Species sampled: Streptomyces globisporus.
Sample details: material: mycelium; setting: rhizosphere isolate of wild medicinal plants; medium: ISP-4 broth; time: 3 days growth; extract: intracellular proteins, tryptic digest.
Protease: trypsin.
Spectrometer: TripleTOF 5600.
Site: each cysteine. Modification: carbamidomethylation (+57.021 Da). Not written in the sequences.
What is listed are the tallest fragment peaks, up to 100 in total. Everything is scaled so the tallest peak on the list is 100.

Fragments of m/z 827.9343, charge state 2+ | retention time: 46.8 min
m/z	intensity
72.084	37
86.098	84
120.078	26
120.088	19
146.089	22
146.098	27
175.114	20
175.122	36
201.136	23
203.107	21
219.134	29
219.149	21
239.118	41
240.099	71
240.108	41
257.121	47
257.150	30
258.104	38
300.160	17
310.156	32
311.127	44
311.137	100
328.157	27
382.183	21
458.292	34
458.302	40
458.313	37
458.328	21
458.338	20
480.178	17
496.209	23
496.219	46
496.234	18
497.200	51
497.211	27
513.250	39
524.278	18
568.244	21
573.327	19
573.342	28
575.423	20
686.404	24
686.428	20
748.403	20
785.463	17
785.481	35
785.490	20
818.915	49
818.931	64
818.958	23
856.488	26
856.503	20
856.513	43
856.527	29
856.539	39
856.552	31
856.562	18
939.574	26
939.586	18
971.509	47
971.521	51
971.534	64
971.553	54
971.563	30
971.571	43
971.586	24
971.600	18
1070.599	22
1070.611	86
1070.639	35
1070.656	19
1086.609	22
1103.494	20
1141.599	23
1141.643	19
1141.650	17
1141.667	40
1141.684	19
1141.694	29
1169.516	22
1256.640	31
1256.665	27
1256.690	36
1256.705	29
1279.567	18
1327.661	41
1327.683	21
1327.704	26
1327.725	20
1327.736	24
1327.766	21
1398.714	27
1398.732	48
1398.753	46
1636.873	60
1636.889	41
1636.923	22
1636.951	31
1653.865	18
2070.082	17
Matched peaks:
86.098,immonium L/I
175.122,y1
239.118,b2-H2O
240.099,b2-NH3
257.121,b2
310.156,b3-H2O
311.137,b3-NH3
328.157,b3
458.313,y4
496.219,b5-H2O
497.200,b5-NH3
568.244,b6-NH3
573.342,y5
686.428,y6
785.490,y7
818.931,precursor-H2O++
856.527,y8
971.553,y9
1070.611,y10
1141.650,y11
1256.690,y12
1327.725,y13
1398.753,y14
Call: QQAADAVDAVLDAIVR
Probability correct: 0.99
Alternative assignments: n/a
PTMs: none
Elemental formula: C70H119N21O25
Calculated monoisotopic mass: 1653.8686 Da
Share of listed intensity explained: 32%
Residues whose order the peaks leave open: A13-V15